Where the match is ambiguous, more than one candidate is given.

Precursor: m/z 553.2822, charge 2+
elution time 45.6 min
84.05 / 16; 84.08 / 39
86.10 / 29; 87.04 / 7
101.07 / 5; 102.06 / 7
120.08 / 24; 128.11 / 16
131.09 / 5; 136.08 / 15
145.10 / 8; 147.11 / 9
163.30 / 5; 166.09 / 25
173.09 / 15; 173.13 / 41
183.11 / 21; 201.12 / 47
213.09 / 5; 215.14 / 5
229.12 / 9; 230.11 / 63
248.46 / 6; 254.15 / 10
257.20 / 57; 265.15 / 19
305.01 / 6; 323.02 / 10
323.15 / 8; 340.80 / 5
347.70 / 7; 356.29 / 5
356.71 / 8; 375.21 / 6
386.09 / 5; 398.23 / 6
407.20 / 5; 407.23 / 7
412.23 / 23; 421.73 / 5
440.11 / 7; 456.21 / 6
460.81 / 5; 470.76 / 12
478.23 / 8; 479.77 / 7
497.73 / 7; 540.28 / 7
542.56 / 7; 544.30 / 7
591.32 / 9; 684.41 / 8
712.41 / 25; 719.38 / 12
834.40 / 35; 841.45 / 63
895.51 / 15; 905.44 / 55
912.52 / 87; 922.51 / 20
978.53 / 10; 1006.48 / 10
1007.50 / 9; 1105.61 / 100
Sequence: VTADGALAMEK (very strong)
Modified residues: none
Chemical formula: C46H80N12O17S
Precursor error: +1.2 ppm
From protein: Laminin subunit gamma-2 (LAMC2, Q13753)
Position in protein: 1034-1044
Organism: Homo sapiens
Measured neutral mass: 1104.550 Da
Residues whose order the peaks leave open: G5-A6, M9-E10
Ions assigned:
84.05 / 16 (immonium E-H2O); 84.08 / 39 (immonium K-NH3)
86.10 / 29 (immonium L/I); 87.04 / 7 (unknown)
101.07 / 5 (unknown); 102.06 / 7 (immonium E)
120.08 / 24 (unknown); 128.11 / 16 (unknown)
131.09 / 5 (unknown); 136.08 / 15 (unknown)
145.10 / 8 (unknown); 147.11 / 9 (y_1)
163.30 / 5 (unknown); 166.09 / 25 (unknown)
173.09 / 15 (unknown); 173.13 / 41 (a_2)
183.11 / 21 (b_2-H2O); 201.12 / 47 (b_2)
213.09 / 5 (unknown); 215.14 / 5 (unknown)
229.12 / 9 (unknown); 230.11 / 63 (unknown)
248.46 / 6 (unknown); 254.15 / 10 (b_3-H2O)
257.20 / 57 (unknown); 265.15 / 19 (unknown)
305.01 / 6 (unknown); 323.02 / 10 (unknown)
323.15 / 8 (unknown); 340.80 / 5 (unknown)
347.70 / 7 (unknown); 356.29 / 5 (unknown)
356.71 / 8 (unknown); 375.21 / 6 (unknown)
386.09 / 5 (unknown); 398.23 / 6 (unknown)
407.20 / 5 (y_3); 407.23 / 7 (unknown)
412.23 / 23 (unknown); 421.73 / 5 (unknown)
440.11 / 7 (unknown); 456.21 / 6 (unknown)
460.81 / 5 (unknown); 470.76 / 12 (unknown)
478.23 / 8 (y_4); 479.77 / 7 (unknown)
497.73 / 7 (unknown); 540.28 / 7 (unknown)
542.56 / 7 (unknown); 544.30 / 7 (unknown)
591.32 / 9 (y_5); 684.41 / 8 (unknown)
712.41 / 25 (unknown); 719.38 / 12 (y_7)
834.40 / 35 (y_8); 841.45 / 63 (unknown)
895.51 / 15 (unknown); 905.44 / 55 (y_9)
912.52 / 87 (unknown); 922.51 / 20 (unknown)
978.53 / 10 (unknown); 1006.48 / 10 (y_10)
1007.50 / 9 (unknown); 1105.61 / 100 (unknown)

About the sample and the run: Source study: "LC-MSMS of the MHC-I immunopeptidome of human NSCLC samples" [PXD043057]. The sample comes from Homo sapiens. Sample details: material: lung tumor tissue; clinical group: non-small cell lung carcinoma; extract: MHC class I immunoprecipitation (W6/32), eluted peptides. The peptides were not produced by a protease digestion step. Tandem mass spectra were obtained on orbitrap.